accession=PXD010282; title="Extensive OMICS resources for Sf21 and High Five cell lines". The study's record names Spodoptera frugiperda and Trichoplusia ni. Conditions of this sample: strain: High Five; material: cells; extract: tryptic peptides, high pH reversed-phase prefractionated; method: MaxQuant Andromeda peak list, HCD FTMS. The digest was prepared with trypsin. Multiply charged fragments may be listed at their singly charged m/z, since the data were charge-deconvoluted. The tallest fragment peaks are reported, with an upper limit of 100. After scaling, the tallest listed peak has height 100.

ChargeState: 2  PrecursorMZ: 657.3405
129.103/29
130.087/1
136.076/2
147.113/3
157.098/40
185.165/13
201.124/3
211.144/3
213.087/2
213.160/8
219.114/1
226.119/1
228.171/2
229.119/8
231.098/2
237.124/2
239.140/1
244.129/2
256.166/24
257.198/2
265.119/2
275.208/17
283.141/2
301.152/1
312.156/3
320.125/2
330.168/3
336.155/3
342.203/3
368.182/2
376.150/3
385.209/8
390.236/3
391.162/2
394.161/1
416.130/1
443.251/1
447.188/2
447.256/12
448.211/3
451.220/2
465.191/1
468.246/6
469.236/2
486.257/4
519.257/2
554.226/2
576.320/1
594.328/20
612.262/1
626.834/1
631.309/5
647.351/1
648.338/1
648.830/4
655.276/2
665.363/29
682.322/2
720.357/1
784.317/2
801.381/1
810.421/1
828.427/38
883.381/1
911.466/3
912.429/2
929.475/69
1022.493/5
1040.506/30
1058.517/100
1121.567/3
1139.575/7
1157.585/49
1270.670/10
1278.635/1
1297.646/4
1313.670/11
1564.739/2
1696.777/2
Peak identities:
y1: 147.113
y2: 275.208
y3: 390.236
y4: 447.256
y5: 594.328
y6: 665.363
y7: 828.427
y8: 929.475
y9: 1058.517
y10: 1157.585
b1: 157.098
b2: 256.166
b3: 385.209
b4: 486.257
b6: 720.357
y1-NH3: 130.087
y2-H2O: 257.198
y5-H2O: 576.320
y6-H2O: 647.351
y7-H2O: 810.421
y8-H2O: 911.466
y9-H2O: 1040.506
y10-H2O: 1139.575
b4-H2O: 468.246
b5-H2O: 631.309
a1: 129.103
a2: 228.171
prec-H2O++: 648.338
prec-NH3++: 648.830
prec: 1313.670
int VE-CO: 201.124
int ET-H2O: 213.087
int AF: 219.114
int VE: 229.119
int ET: 231.098
int TY-CO: 237.124
int DK: 244.129
int TY: 265.119
int GDK: 301.152
int VET-H2O: 312.156
int FGD: 320.125
int VET: 330.168
int TYA: 336.155
int ETY-H2O: 376.150
int AFGD: 391.162
int ETY: 394.161
immonium Y: 136.076
Possible peptides:
1) [Carbamyl]-LVETYAFGDKK: highly likely
Mods: carbamylation on the N-terminus; Calculated monoisotopic mass: 1312.6663 Da; Precursor error: +0.1 ppm; Bonds covered: 10 of 10; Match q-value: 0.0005